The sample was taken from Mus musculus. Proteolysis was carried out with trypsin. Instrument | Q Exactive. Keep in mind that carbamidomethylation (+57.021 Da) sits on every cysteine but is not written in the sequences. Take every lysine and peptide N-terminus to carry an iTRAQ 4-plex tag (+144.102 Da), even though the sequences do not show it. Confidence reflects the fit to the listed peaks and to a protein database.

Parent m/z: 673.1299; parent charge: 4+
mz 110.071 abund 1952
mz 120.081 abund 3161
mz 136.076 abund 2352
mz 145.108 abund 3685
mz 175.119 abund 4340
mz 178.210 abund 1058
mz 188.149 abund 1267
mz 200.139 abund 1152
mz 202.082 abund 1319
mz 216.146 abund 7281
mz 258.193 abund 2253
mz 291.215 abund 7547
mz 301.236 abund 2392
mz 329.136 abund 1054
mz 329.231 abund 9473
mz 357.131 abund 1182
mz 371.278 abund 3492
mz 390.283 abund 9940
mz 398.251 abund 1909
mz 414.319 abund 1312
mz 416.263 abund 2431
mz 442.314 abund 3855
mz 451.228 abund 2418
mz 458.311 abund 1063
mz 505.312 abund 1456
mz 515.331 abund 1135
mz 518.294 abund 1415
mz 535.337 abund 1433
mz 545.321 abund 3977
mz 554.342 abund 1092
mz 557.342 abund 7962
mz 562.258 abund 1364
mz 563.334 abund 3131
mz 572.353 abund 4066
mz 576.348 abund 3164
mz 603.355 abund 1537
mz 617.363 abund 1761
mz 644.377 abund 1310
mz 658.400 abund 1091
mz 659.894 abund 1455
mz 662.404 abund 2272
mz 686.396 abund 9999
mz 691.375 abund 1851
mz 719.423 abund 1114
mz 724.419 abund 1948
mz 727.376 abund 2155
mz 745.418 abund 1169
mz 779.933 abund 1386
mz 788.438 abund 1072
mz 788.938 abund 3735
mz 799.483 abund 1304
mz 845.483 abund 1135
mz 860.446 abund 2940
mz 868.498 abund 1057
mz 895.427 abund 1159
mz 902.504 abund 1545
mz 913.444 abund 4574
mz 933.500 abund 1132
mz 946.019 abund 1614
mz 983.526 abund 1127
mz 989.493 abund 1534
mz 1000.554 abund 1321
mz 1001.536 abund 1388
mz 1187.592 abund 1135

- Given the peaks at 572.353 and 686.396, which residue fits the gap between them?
  Difference 114.043, in line with asparagine (N) (residue mass 114.043).

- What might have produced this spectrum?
    IISNNLSNIEELKEIDADVK [99%]

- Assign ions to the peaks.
  whole tag: 145.11
internal-SN: 202.08
b1: 258.19
y1: 291.22
b2: 371.28
y2: 390.28
b3: 458.31
y3: 505.31
internal-ELK: 515.33
b4-H2O: 554.34
b4: 572.35
y4: 576.35
y8(2+): 603.36
internal-EELK: 644.38
a5: 658.40
y9(2+): 659.89
b5: 686.40
y5: 691.38
y10(2+): 724.42
y11-H2O(2+): 779.93
y11(2+): 788.94
b6: 799.48
y12(2+): 845.48
b7-H2O: 868.50
y13(2+): 902.50
y7: 933.50
y14(2+): 946.02
b8-NH3: 983.53
b8: 1000.55